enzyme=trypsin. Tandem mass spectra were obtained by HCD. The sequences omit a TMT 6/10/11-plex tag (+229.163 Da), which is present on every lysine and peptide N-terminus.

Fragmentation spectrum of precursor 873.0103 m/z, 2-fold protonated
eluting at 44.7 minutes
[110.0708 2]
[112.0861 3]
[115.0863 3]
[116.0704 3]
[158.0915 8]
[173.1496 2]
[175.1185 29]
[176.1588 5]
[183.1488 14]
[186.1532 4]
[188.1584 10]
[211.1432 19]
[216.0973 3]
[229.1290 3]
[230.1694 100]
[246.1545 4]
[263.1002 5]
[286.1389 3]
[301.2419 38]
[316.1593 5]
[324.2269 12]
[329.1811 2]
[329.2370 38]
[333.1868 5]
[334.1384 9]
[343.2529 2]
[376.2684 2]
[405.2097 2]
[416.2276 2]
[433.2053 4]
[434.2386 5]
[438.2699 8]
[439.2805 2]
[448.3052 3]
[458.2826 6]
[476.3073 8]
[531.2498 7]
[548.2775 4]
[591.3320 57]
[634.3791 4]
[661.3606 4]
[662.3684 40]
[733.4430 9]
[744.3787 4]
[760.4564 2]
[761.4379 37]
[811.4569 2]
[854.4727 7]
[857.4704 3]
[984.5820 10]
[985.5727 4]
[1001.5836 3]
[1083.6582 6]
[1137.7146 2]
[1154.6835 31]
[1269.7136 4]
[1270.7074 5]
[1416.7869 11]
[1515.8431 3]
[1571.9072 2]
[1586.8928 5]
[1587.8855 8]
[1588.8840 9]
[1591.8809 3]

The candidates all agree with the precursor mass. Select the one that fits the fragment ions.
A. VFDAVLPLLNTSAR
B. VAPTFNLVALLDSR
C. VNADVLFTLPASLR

A

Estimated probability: 90%
Explained peaks:
y1+: 175.1185
y2+: 246.1545
y3+: 333.1868
y4+: 434.2386
y5+: 548.2775
y6+: 661.3606
y9+: 984.5820
y10+: 1083.6582
y11+: 1154.6835
y12+: 1269.7136
y13+: 1416.7869
b1+: 329.2370
b2+: 476.3073
b3+: 591.3320
b4+: 662.3684
b5+: 761.4379
y1-NH3+: 158.0915
y2-NH3+: 229.1290
y3-NH3+: 316.1593
y4-H2O+: 416.2276
y5-NH3+: 531.2498
y8-NH3+: 854.4727
a1+: 301.2419
a4+: 634.3791
a5+: 733.4430
internal LP-CO: 183.1488
internal LP: 211.1432
internal NT: 216.0973
internal FD: 263.1002
internal DAV: 286.1389
internal LPL: 324.2269
internal LNT: 329.1811
internal FDA: 334.1384
internal FDAV: 433.2053
internal PLLN: 438.2699
Imm-R-NH3: 112.0861
tag ion: 230.1694
y12+ M+1: 1270.7074